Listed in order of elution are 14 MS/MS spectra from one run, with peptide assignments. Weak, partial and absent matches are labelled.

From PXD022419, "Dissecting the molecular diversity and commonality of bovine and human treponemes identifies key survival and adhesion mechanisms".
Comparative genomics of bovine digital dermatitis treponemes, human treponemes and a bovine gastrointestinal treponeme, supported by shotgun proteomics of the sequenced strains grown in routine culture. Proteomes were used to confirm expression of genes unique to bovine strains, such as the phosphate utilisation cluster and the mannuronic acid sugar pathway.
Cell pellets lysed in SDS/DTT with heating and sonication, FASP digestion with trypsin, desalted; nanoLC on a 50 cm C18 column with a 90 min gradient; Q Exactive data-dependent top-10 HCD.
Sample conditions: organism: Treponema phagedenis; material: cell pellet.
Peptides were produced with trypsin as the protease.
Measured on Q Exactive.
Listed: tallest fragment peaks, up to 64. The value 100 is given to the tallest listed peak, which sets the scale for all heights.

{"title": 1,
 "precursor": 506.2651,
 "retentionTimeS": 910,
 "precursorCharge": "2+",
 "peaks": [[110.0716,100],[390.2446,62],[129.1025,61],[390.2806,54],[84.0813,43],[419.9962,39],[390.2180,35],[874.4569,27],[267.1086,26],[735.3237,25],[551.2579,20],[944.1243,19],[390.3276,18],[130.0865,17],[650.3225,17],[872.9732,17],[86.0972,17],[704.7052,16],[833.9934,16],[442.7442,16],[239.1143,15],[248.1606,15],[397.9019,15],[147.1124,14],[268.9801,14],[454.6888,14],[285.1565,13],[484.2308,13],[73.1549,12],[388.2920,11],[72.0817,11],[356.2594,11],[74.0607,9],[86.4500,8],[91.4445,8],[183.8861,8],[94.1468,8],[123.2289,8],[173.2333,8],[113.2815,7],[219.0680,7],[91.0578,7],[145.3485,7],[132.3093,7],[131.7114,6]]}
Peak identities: y1 +K 147.1124 | y2 +T 248.1606 | y8 874.4569 | b2 +HE 267.1086 | b5 +GVQ 551.2579 | b6 +V 650.3225 | y1-H2O 129.1025 | y1-NH3 130.0865 | a2 239.1143 | GVQ internal 285.1565 | Imm-V 72.0817 | Imm-T 74.0607 | Imm-K-NH3 84.0813 | Imm-H 110.0716
Candidate: HEGVQVNTK
Posterior probability: 90%
Not ruled out: nothing close
Mass error: +1.1 ppm
From protein: Haloacid dehalogenase-like hydrolase (FUT82_07250, A0A0B7GUJ2)
Protein positions: 187-195

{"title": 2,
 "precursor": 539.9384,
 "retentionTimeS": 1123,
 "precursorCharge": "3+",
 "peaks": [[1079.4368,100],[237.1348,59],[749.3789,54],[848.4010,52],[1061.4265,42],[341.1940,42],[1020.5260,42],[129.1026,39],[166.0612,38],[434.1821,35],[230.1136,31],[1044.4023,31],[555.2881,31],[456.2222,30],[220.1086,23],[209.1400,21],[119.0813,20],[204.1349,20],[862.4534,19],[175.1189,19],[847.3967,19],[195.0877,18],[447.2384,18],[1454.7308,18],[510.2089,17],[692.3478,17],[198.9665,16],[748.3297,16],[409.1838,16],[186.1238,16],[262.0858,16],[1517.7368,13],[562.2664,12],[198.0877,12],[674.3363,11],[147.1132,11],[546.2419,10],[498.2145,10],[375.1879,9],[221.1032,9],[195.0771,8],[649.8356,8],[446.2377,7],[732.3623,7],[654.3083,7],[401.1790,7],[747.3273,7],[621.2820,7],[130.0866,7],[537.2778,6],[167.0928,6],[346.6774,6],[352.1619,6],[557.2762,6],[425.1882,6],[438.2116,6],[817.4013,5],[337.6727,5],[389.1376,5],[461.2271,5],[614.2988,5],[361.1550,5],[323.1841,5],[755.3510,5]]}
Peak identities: none
Candidate: not identified
Part of the spectrum fits: VHM(ox)NVGTIGHVDHGK [z=3] - y1 147.1132 | y2 204.1349 | b2 237.1348 | y3 341.1940 | y4 456.2222 | b4 498.2145 | y5 555.2881 | y6 692.3478 | b7 755.3510 | y8 862.4534 | y10 1020.5260 | y14 1517.7368

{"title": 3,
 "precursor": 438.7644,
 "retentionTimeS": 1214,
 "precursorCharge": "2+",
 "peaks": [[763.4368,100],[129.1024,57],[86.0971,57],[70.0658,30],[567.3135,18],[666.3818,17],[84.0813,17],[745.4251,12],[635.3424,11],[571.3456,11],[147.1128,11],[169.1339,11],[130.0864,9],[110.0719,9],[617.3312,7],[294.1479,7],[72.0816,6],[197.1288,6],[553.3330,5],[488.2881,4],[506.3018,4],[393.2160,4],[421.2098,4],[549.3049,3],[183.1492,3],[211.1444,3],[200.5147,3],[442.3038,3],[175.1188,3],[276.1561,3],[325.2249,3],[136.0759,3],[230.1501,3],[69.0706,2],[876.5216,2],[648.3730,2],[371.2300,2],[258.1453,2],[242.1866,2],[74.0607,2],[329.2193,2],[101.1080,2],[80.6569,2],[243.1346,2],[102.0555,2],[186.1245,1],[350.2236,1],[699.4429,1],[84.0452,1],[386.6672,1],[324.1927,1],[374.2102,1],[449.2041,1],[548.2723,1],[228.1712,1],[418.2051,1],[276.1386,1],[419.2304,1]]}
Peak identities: y1 +K 147.1128 | y2 +M(ox) 294.1479 | y3 +V 393.2160 | y4 +L 506.3018 | y5 +E 635.3424 | y6 +K 763.4368 | b2 +LK 242.1866 | b3 +E 371.2300 | y1-H2O 129.1024 | y1-NH3 130.0864 | y2-CH4SO 230.1501 | y2-H2O 276.1386 | y3-CH4SO 329.2193 | y4-CH4SO 442.3038 | y4-H2O 488.2881 | y5-CH4SO 571.3456 | y5-H2O 617.3312 | y6-CH4SO 699.4429 | y6-H2O 745.4251 | precursor 876.5216 | EL internal 243.1346 | KE internal 258.1453 | Imm-V 72.0816 | Imm-E-H2O 84.0452 | Imm-K-NH3 84.0813 | Imm-L/I 86.0971 | Imm-K 101.1080 | Imm-E 102.0555
Candidate: LKELVM(ox)K
Posterior probability: 95%
Not ruled out: nothing close
Mass error: -0.9 ppm

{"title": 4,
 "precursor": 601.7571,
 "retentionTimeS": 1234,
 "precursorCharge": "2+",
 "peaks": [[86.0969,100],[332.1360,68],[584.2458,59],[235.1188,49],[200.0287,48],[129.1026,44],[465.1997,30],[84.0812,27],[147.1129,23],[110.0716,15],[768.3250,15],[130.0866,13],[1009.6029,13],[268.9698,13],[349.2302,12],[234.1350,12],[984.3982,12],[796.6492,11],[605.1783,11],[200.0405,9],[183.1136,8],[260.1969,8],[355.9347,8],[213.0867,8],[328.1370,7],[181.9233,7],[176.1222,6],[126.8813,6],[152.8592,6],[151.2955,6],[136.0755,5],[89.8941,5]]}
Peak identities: none
Candidate: none found

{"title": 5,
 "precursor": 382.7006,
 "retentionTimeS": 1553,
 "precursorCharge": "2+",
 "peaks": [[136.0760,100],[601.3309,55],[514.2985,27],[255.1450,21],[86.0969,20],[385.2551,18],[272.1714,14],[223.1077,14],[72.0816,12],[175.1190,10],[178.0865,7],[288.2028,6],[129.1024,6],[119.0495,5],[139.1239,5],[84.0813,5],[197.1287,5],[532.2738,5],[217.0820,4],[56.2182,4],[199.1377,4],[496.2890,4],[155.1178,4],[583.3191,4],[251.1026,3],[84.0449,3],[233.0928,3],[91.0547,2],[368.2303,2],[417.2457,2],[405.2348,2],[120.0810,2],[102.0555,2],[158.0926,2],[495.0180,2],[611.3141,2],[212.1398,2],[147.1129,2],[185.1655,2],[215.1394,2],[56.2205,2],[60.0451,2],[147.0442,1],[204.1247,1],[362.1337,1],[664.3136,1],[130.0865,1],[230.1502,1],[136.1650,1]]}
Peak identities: y1 +K 147.1129 | y5 514.2985 | y6 +S 601.3309 | b2 +YS 251.1026 | y1-H2O 129.1024 | y1-NH3 130.0865 | y6-H2O 583.3191 | b2-H2O 233.0928 | a2 223.1077 | Imm-S 60.0451 | Imm-V 72.0816 | Imm-K-NH3 84.0813 | Imm-Y 136.0760
Candidate: YSVGNPK
Posterior probability: 35%
Not ruled out: something else, 65%

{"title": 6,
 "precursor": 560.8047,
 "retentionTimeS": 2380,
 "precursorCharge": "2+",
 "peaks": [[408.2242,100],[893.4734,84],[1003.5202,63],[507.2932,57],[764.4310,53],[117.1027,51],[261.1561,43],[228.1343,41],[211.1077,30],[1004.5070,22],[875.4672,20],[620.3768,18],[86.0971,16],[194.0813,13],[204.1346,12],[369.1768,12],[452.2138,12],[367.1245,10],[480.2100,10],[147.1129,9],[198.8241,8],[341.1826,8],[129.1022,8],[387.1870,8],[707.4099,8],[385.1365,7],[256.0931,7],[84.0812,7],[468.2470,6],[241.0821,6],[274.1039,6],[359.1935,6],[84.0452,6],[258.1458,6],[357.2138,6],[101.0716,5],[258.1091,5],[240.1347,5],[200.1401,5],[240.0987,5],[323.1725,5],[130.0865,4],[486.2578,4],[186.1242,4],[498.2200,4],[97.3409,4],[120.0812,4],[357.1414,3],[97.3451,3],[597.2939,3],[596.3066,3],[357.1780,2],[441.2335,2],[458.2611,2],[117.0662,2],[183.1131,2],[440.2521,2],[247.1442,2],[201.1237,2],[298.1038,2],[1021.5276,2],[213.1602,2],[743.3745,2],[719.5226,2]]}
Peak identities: none
Candidate: unknown

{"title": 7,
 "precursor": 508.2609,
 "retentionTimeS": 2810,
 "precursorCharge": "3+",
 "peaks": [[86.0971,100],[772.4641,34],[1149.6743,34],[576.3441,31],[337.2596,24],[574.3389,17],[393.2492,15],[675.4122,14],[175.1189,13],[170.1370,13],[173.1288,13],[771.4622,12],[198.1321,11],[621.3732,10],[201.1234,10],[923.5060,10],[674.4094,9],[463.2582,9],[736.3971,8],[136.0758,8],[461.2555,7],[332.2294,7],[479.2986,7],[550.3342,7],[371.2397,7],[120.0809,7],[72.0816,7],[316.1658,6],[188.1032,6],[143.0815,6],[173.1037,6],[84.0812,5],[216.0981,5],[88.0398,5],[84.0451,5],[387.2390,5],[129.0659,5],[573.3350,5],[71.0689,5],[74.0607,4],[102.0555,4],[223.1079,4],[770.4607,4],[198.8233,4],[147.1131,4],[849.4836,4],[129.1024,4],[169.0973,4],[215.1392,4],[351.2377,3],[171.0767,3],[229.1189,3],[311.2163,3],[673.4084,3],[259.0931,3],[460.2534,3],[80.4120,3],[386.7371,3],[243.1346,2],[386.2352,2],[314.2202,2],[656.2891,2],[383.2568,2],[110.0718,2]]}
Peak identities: none
Candidate: no reliable match

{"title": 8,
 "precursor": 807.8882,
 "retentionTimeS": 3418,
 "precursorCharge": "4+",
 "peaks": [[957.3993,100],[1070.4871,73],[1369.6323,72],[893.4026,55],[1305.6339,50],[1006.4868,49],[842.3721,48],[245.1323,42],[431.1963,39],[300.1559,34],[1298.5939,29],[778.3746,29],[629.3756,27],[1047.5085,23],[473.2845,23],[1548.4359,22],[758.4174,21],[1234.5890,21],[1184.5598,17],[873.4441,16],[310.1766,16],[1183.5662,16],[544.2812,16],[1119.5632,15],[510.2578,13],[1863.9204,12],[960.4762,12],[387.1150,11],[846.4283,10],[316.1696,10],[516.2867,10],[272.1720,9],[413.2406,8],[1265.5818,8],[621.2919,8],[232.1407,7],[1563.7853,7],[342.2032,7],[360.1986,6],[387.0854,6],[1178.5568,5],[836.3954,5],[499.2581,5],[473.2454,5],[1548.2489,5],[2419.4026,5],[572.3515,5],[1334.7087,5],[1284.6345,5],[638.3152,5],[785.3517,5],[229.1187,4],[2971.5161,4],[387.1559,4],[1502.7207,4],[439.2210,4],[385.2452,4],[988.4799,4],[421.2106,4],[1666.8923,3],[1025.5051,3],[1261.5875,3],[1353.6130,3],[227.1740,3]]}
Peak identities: none
Candidate: no peptide assigned

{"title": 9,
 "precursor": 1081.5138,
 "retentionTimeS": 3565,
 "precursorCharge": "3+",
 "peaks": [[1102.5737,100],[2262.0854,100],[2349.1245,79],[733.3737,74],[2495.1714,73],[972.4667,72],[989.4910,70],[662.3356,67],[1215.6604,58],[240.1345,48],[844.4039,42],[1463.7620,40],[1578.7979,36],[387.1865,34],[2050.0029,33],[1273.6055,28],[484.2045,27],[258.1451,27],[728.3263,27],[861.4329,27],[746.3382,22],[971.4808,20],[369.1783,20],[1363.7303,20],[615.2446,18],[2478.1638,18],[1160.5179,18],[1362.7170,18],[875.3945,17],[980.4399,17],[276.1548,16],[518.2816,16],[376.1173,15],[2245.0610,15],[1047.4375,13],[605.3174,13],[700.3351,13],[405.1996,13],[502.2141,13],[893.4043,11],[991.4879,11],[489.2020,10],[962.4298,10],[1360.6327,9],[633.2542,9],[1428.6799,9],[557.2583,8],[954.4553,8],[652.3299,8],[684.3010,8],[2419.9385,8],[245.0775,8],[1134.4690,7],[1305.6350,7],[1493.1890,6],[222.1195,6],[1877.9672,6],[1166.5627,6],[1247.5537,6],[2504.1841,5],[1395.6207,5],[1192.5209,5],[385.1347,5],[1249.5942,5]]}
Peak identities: none
Candidate: no confident match
Part of the spectrum fits: EKEDMIFSPDGDGNKDTFLIQQAGSLEEK [z=3] - b2 258.1451 | y2 276.1548 | b3 387.1865 | y3 405.1996 | b4 502.2141 | y4 518.2816 | y5 605.3174 | b5 633.2542 | y6 662.3356 | y7 733.3737 | b6 746.3382 | y8 861.4329 | b7 893.4043 | b8 980.4399 | y9 989.4910 | y10 1102.5737 | b10 1192.5209 | y11 1215.6604 | y14 1578.7979 | y17 1877.9672 | y19 2050.0029 | y21 2262.0854 | y22 2349.1245

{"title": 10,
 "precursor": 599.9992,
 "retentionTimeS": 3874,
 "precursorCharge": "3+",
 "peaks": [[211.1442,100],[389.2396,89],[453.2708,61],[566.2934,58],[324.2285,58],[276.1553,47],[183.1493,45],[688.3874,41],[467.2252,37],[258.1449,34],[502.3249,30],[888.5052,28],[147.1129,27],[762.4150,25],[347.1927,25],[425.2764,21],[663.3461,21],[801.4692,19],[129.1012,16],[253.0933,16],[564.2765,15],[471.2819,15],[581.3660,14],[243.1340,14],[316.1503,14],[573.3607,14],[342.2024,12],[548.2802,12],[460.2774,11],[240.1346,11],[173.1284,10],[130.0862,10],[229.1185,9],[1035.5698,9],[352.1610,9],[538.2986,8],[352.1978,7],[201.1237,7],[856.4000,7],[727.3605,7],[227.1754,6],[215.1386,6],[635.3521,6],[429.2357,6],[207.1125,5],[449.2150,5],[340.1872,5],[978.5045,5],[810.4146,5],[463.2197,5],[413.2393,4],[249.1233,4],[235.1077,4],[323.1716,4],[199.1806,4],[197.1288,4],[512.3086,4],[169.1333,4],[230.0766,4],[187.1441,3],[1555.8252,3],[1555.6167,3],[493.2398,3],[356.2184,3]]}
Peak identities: none
Candidate: none found
Part of the spectrum fits: TIHDVPVFSIDLIAEK [z=3] - y1 147.1129 | b2 215.1386 | y2 276.1553 | y3 347.1927 | b3 352.1978 | y4 460.2774 | b4 467.2252 | b5 566.2934 | y5 573.3607 | b6 663.3461 | y6 688.3874 | b7 762.4150 | y7 801.4692 | y8 888.5052 | y9 1035.5698

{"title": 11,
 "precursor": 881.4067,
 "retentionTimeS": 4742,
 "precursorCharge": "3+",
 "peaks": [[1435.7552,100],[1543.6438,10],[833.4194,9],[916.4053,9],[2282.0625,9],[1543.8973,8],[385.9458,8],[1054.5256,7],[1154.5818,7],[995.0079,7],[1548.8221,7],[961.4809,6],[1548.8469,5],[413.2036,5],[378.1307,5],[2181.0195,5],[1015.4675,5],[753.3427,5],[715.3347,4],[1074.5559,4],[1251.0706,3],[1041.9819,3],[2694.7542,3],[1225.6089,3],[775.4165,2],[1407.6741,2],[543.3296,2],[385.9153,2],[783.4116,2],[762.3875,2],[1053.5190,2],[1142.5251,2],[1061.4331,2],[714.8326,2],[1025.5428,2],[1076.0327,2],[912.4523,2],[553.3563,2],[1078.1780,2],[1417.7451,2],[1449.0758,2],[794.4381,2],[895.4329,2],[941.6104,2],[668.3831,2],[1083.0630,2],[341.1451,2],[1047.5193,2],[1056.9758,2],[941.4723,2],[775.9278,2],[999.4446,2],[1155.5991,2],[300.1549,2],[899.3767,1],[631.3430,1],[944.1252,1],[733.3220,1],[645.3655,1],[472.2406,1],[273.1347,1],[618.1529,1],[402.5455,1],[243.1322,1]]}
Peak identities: y5 631.3430 | y6 +M 762.3875 | y7 +A 833.4194 | y8 +Q 961.4809 | y9 +I 1074.5559 | y18 2181.0195 | y19 +T 2282.0625 | y8-H2O^2 472.2406
Candidate: AASMTVDETRDEDFIQAMEDVLR
Posterior probability: 90%
Not ruled out: nothing close
Mass error: -0.6 ppm

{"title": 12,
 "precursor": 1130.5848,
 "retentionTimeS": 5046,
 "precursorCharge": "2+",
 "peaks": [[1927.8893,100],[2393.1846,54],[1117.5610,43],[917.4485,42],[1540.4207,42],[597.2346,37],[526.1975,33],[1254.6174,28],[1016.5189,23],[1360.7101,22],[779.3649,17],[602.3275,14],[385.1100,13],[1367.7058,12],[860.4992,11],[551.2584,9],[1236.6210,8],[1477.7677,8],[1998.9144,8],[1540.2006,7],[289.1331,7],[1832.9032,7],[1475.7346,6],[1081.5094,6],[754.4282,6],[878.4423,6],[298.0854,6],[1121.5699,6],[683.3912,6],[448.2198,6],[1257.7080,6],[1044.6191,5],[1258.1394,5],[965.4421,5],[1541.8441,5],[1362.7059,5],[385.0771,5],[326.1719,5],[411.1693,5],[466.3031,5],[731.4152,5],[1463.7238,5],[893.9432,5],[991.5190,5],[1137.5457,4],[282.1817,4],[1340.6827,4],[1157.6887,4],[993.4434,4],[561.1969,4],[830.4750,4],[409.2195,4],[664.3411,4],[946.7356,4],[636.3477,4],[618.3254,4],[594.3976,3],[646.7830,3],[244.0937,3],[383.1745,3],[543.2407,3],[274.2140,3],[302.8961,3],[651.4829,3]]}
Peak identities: y3 +WDK 448.2198 | y5 +GI 618.3254 | y6 +L 731.4152 | y7 +V 830.4750 | y9 +TL 1044.6191 | y10 +I 1157.6887 | b2 +QD 244.0937 | precursor-H2O^2 1121.5699
Candidate: QDTQQNSETAITLVLGIWDK
Posterior probability: 40%
Not ruled out: something else, 60%

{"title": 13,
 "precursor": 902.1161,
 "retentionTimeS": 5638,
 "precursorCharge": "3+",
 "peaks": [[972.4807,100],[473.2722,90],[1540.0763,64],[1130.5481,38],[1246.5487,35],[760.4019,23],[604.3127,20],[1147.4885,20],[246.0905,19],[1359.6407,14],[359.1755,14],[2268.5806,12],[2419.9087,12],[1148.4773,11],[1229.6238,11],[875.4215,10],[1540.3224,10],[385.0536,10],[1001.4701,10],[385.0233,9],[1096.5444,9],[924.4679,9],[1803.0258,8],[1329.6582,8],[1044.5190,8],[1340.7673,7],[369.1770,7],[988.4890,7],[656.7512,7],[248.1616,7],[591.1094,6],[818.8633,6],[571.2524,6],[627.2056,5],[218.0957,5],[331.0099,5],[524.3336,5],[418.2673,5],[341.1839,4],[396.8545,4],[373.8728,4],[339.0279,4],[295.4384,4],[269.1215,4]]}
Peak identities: none
Candidate: unassigned

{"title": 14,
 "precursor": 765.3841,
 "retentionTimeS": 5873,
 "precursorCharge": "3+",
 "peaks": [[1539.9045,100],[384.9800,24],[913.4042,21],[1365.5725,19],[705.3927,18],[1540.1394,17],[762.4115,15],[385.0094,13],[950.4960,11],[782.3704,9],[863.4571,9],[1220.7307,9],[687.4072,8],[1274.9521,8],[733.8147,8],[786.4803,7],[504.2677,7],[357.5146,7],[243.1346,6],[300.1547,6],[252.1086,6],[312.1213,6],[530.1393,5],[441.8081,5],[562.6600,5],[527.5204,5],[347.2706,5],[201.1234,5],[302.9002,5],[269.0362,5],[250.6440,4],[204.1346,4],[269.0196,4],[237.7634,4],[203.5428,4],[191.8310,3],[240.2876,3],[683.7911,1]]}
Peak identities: y2 +GK 204.1346 | y7 687.4072 | y8 +V 786.4803 | b7 782.3704 | b8 +M 913.4042 | a2 201.1234
Candidate: DLSVHTEMYVDAFVDIALAGK
Posterior probability: 90%
Not ruled out: nothing close
Mass error: +0.2 ppm